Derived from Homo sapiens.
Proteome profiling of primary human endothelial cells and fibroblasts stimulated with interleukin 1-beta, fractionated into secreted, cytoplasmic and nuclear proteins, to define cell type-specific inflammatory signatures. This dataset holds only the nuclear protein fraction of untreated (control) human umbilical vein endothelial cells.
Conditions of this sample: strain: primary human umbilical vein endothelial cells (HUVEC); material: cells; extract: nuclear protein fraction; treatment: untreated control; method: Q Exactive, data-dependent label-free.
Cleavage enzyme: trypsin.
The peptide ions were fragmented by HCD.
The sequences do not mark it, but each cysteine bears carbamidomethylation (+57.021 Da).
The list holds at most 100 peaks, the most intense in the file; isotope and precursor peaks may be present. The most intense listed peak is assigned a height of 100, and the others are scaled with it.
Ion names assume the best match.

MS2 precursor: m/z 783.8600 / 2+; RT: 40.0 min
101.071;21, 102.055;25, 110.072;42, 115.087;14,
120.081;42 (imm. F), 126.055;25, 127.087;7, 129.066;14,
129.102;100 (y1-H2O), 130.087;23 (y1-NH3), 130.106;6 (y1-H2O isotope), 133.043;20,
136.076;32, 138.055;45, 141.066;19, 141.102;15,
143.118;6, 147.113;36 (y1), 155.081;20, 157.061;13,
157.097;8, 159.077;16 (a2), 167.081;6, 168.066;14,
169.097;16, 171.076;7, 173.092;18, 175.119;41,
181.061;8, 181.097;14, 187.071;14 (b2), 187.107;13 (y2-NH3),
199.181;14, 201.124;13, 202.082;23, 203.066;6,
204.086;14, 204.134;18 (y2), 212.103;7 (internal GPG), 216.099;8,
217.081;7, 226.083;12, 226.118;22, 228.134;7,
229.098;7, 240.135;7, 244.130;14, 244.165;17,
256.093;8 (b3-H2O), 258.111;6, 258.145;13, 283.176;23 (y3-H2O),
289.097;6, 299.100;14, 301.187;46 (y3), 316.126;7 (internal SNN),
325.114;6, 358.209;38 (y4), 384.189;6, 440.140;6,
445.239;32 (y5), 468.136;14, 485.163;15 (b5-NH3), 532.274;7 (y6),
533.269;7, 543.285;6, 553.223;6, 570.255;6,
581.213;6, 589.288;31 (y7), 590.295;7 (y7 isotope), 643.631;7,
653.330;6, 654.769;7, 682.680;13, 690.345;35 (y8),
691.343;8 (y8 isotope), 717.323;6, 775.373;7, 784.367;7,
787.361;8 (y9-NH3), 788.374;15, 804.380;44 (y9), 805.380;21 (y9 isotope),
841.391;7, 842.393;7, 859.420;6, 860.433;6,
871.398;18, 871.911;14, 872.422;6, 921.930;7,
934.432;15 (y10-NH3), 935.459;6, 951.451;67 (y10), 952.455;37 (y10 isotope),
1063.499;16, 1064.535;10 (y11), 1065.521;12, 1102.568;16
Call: ADSNNLFNTGSSGPGK picked at isotope +1 - low, 45%; or ADSN(deam)NLFNTGSSGPGK - very low, 30%; or ADSNN(deam)LFNTGSSGPGK - very low, 15%
Protein match: Bromodomain adjacent to zinc finger domain protein 2B (BAZ2B, Q9UIF8)
Precursor neutral mass: 1565.705 Da (M+1 peak)